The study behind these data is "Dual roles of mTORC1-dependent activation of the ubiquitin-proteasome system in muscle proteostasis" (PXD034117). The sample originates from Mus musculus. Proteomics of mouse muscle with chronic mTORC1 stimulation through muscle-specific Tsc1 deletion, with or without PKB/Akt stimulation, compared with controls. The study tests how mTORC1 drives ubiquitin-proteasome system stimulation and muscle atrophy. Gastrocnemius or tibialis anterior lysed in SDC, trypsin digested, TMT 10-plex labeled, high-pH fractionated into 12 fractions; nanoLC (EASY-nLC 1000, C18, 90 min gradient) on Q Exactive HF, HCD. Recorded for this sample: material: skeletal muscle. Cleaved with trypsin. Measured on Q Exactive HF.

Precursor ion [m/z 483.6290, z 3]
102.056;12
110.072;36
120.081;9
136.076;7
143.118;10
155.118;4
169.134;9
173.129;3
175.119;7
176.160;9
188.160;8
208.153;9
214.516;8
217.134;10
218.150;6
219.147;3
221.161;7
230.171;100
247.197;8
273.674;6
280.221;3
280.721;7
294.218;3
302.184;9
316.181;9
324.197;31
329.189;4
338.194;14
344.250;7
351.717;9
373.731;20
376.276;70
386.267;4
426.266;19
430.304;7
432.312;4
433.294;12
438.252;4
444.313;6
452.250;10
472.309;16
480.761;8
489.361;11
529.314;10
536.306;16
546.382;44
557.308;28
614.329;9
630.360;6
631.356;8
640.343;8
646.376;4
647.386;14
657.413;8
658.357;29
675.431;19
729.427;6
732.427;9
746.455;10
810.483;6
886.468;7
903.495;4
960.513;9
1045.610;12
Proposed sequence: [+229.1629]-RGMTVEGLK[+229.1629]
P(correct): 0.99
Modifications: a TMT 6/10/11-plex tag on the N-terminus and a TMT 6/10/11-plex tag on K9
Molecular formula: C57[13C]8H115N15[15N]2O17S
Mass error: +4.5 ppm
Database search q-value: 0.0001
Organism: Mus musculus
Precursor neutral mass: 1447.865 Da
Order taken from the database: R1-T4
Fragment assignments:
102.056 → imm(E)
230.171 → cleaved tag
329.189 → b4-H2O++
338.194 → b4++
376.276 → y1
426.266 → b2-NH3
452.250 → b6++
480.761 → b7++
489.361 → y2
546.382 → y3
557.308 → b3-NH3
657.413 → y4-H2O
658.357 → b4-NH3
675.431 → y4
886.468 → b6-NH3
903.495 → b6
960.513 → b7